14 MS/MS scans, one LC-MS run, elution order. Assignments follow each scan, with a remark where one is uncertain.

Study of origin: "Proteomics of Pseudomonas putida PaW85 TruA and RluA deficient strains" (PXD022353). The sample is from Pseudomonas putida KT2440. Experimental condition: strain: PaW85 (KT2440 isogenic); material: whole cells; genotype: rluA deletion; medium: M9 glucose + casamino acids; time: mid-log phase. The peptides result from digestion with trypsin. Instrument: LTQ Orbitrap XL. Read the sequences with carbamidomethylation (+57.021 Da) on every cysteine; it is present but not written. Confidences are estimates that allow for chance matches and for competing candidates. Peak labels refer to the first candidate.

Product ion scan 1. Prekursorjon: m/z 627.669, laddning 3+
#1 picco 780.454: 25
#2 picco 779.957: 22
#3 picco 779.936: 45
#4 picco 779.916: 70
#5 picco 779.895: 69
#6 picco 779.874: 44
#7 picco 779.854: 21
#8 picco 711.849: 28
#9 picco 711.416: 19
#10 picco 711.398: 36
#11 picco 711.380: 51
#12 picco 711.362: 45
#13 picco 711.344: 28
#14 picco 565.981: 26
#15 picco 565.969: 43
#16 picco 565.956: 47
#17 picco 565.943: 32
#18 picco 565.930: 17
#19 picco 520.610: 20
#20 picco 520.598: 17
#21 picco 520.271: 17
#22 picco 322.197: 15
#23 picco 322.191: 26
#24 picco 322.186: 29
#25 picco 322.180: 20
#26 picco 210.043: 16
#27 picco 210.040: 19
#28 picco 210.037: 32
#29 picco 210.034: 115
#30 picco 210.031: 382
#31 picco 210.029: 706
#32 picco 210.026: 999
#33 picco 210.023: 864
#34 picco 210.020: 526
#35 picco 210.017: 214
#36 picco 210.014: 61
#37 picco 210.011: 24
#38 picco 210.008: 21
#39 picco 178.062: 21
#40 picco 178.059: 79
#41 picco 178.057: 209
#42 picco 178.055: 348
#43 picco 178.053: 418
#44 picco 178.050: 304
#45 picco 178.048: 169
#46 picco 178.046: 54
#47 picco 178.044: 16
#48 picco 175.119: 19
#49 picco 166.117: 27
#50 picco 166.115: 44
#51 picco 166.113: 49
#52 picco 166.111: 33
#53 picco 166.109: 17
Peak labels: y2^2 (166.113), y1 (175.119), b3 (322.186), y13^3 (520.271), y13^3 isotope (520.610), y14^3 (565.956), y12^2 (711.380), y13^2 (779.916)
Proposed peptides:
1) LAHHANIQTTAIYDRR isolated at M+1 | 0.55
2) something else | 0.45
Neutral mass: 1879.985 Da (M+1 peak)

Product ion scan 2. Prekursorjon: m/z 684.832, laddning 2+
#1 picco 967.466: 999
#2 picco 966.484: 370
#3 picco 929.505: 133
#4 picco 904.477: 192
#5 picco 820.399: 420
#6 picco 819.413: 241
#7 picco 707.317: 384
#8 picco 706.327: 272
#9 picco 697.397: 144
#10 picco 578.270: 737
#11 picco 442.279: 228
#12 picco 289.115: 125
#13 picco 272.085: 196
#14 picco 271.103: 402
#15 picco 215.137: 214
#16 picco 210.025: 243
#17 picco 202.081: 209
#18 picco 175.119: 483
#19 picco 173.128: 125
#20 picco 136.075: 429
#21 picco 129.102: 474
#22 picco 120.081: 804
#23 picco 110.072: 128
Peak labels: immonium F (120.081), y1 (175.119), b2 (202.081), b3-H2O (271.103), b3-NH3 (272.085), b3 (289.115), y6 (578.270), y7 (707.317), y8 (820.399), y9 (967.466)
Proposed peptides:
1) SNSIFLQ(+0.98)GMAGSR | 0.98
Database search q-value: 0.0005
Organism: Pseudomonas putida
Neutral mass: 1367.649 Da

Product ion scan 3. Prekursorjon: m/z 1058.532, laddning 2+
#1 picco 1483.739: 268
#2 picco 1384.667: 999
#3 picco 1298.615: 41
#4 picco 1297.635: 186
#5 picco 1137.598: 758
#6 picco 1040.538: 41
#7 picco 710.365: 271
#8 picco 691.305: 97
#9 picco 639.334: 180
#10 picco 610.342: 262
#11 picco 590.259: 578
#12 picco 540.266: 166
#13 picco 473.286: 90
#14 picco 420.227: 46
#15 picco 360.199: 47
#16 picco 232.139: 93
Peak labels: y2 (232.139), y3 (360.199), y4 (473.286), y5 (610.342), y9 (1040.538), y10 (1137.598), y11 (1297.635), y12 (1384.667), y13 (1483.739)
Proposed peptides:
1) LSGINFVSCPTESIHLQGR isolated at M+1 | 0.85
2) LSGIN(+0.98)FVSCPTESIHLQGR | 0.15
Deamidation and a 13C precursor both add about 1 Da.
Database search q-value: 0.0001
Organism: Pseudomonas putida
Neutral mass: 2115.049 Da (M+1 peak)

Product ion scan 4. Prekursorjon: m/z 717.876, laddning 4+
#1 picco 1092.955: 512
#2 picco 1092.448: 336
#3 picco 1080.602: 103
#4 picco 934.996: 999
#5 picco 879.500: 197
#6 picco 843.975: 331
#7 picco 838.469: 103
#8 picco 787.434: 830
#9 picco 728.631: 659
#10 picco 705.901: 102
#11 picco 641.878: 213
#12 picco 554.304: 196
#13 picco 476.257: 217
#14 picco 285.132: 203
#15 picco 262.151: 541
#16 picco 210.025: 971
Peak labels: y12^2 (641.878), y13^2 (705.901), y14^2 (787.434), y15^2 (843.975), y16^2 (879.500), y17-NH3^2 (934.996)
Proposed peptides:
1) INHTGEVCAQALYQGQALTAKLPEVR isolated at M+1 | 0.55
2) something else | 0.45
Neutral mass: 2867.475 Da (M+1 peak)

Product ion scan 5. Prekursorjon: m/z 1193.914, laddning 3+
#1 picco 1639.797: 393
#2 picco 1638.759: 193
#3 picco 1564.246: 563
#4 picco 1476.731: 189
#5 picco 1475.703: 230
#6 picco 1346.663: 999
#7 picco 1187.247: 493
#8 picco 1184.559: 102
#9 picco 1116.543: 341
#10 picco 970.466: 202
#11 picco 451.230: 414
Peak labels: b4 (451.230), b18^2 (970.466), b20^2 (1116.543), parent-H2O^3 (1187.247), y12 (1346.663), y13 (1475.703), b27-H2O^2 (1476.731), y28^2 (1564.246), y14 (1638.759)
Proposed peptides:
1) ELAHPHVVAIGETGLDYHYEPEAAELQQASFR isolated at M+2 | 0.60
2) something else | 0.40
Neutral mass: 3578.720 Da (M+2 peak)

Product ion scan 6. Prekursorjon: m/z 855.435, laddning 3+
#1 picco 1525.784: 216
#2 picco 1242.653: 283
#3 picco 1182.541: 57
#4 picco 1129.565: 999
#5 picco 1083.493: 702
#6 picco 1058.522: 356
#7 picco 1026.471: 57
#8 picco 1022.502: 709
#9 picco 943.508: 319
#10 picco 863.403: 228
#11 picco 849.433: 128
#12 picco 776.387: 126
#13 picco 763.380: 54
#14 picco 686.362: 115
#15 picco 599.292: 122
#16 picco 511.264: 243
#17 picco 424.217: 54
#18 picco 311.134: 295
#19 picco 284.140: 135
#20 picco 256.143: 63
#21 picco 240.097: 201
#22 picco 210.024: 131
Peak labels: b2-NH3 (240.097), internal PW-CO (256.143), internal PW (284.140), b3-NH3 (311.134), b4-NH3 (424.217), b9-H2O^2 (511.264), y6 (686.362), parent-H2O^3 (849.433), y9 (943.508), b9-NH3 (1022.502), y10 (1058.522), y11 (1129.565), y12 (1242.653), y14 (1525.784)
Proposed peptides:
1) QQAIYAHLNPWIADGSIHAVTMK | 0.85
2) something else | 0.15
Neutral mass: 2563.283 Da

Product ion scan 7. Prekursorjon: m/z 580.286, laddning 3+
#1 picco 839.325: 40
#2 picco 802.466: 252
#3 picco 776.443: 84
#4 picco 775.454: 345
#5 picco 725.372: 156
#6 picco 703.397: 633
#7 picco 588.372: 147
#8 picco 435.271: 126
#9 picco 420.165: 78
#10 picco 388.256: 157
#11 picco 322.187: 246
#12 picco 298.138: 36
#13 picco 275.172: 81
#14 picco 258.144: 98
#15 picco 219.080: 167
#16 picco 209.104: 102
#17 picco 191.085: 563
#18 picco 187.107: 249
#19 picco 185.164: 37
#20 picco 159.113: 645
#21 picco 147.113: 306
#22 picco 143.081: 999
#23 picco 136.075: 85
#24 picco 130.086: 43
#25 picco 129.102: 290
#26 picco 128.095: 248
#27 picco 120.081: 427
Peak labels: immonium F (120.081), y1-H2O (129.102), y1-NH3 (130.086), y1 (147.113), y7 (703.397), y8 (802.466), b7 (839.325)
Proposed peptides:
1) DGEFFENPVLTGAVDK isolated at M+1 | 0.90
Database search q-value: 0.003
Organism: Pseudomonas putida
Neutral mass: 1737.836 Da (M+1 peak)

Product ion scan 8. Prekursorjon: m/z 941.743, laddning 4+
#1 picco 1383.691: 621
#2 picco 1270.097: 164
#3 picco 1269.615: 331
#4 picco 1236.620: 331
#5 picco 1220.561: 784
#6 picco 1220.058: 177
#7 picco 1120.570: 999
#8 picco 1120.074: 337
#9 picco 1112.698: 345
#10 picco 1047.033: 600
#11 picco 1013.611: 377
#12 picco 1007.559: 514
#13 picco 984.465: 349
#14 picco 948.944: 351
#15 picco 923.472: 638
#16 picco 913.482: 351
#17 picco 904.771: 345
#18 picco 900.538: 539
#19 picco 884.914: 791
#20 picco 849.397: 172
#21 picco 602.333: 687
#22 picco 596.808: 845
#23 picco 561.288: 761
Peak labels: b10^2 (561.288), b11^2 (596.808), y5 (602.333), b15^2 (849.397), b16^2 (884.914), y8 (900.538), b17^2 (948.944), b18^2 (984.465), y9 (1013.611), y10 (1112.698), b23^2 (1220.058), b23^2 isotope (1220.561), b24^2 (1269.615)
Proposed peptides:
1) SRIQAEHGIEAFEDNAQAIDGADVIVLAVKPQVMK isolated at M+1 | 0.90
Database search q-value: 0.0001
Organism: Pseudomonas putida
Neutral mass: 3762.943 Da (M+1 peak)

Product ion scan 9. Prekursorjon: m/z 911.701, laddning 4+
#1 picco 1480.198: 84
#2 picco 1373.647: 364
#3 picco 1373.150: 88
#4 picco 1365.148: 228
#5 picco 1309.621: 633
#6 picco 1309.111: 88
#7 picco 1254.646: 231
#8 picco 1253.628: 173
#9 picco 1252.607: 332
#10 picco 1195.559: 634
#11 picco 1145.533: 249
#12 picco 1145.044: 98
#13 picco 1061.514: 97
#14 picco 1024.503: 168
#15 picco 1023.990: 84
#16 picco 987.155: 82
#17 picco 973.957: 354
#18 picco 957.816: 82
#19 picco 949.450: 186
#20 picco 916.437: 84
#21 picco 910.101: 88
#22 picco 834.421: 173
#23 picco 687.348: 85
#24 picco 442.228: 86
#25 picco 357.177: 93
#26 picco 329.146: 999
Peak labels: b3 (329.146), internal DLQ (357.177), b4 (442.228), y7 (687.348), y8 (834.421), y17^2 (973.957), y27^3 (1024.503), y20^2 (1145.044), y21^2 (1195.559), y23^2 (1309.111), y23^2 isotope (1309.621), y24^2 (1373.150), y24^2 isotope (1373.647)
Proposed peptides:
1) NVDLQLNVQNLTNEVYYDKAFSTHFANQAAGR isolated at M+3 | 0.60
2) NVDLQLNVQN(+0.98)LTNEVYYDKAFSTHFANQAAGR isolated at M+2 | 0.10
3) NVDLQLNVQNLTN(+0.98)EVYYDKAFSTHFANQAAGR isolated at M+2 | 0.05
4) NVDLQLN(+0.98)VQNLTNEVYYDKAFSTHFANQAAGR isolated at M+2 | 0.05
5) something else | 0.20
Deamidation and a 13C precursor both add about 1 Da.
Organism: Pseudomonas putida
Neutral mass: 3642.775 Da (M+3 peak)

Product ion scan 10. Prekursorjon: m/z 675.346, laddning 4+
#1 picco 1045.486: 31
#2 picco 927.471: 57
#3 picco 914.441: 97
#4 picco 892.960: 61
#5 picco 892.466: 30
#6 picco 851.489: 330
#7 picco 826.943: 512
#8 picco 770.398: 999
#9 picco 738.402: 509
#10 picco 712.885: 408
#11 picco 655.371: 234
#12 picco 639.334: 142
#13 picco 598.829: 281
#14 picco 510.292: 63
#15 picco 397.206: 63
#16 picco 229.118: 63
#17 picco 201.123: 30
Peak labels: internal LD-CO (201.123), internal LD (229.118), y10^2 (598.829), y11^2 (655.371), y12^2 (712.885), y13^2 (770.398), y14^2 (826.943), y15^2 (892.466), b8 (914.441), y8 (927.471), b9 (1045.486)
Proposed peptides:
1) EEKLLDDAMLDDILRPENMIAPR isolated at M+1 | 0.90
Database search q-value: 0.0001
Organism: Pseudomonas putida
Neutral mass: 2697.355 Da (M+1 peak)

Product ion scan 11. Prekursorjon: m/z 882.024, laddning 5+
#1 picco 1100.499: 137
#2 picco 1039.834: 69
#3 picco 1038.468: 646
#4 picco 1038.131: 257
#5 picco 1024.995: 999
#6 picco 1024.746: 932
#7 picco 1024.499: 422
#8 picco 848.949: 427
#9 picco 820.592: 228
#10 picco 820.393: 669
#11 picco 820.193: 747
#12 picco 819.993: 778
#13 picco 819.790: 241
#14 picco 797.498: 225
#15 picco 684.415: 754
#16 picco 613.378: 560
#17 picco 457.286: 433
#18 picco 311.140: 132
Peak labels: b2 (311.140), y4 (457.286), y6 (613.378), y7 (684.415), y8 (797.498)
Proposed peptides:
1) FYPAGDVTAHMVGFTDLDDHGREGVELAYEEWLAGVPGKR isolated at M+1 | 0.60
2) something else | 0.40
Neutral mass: 4405.084 Da (M+1 peak)

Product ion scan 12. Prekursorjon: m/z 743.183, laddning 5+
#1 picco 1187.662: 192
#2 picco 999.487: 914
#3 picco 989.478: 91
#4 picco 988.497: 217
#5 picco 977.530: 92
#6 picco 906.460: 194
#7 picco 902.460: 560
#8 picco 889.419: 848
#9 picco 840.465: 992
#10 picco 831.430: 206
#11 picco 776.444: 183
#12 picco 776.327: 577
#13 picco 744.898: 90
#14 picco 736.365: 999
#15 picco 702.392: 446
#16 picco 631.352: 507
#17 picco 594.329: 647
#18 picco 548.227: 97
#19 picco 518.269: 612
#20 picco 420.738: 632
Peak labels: y10^2 (594.329), y13^2 (744.898), y6 (776.444), y10 (1187.662)
Proposed peptides:
1) GVANSSGQVGQALADHPVYLAWGLMPEGKPLFPFR isolated at M+2 | 0.35
2) GVAN(+0.98)SSGQVGQALADHPVYLAWGLMPEGKPLFPFR isolated at M+1 | 0.15
3) something else | 0.50
Deamidation and a 13C precursor both add about 1 Da.
Neutral mass: 3710.879 Da (M+2 peak)

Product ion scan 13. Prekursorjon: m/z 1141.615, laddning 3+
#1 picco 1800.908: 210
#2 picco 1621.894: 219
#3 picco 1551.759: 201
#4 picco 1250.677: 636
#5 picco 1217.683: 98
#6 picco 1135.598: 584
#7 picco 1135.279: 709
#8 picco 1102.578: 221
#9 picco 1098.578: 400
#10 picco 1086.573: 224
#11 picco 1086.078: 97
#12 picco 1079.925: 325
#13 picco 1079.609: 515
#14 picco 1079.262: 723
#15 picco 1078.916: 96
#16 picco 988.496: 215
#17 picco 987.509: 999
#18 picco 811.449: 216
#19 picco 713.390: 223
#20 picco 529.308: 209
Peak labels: y4 (529.308), y12^2 (713.390), y14^2 (811.449), y29^3 (1078.916), y19^2 (1086.078), y19^2 isotope (1086.573), b21^2 (1102.578), parent-NH3^3 (1135.279), y10 (1217.683), b12 (1250.677), y14 (1621.894)
Proposed peptides:
1) ADGLERVPEGLLPFFGTPVHAFDLVLTPERK isolated at M+2 | 0.60
2) something else | 0.40
Neutral mass: 3421.823 Da (M+2 peak)

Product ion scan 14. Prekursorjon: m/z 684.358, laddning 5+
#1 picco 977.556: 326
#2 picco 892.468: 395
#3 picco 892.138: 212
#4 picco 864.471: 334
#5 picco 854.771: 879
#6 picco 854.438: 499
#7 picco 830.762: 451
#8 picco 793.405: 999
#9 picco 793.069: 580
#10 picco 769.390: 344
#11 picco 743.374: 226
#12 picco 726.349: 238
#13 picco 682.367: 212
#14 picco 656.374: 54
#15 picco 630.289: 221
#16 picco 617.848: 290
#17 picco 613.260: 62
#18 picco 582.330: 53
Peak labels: y11^2 (582.330), b6-NH3 (613.260), y12^2 (617.848), b6 (630.289), y6 (656.374), y13^2 (682.367), b7-NH3 (726.349), b7 (743.374), y21^3 (769.390), y22^3 (793.069), y22^3 isotope (793.405), y23^3 (830.762), y24^3 (854.438), y24^3 isotope (854.771), y8 (864.471), y25^3 (892.138), y25^3 isotope (892.468), y9 (977.556)
Proposed peptides:
1) ANLEAMIIALAIERGDDAWEASVLAHSHTLAK isolated at M+1 | 0.90
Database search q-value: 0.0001
Organism: Pseudomonas putida
Neutral mass: 3416.754 Da (M+1 peak)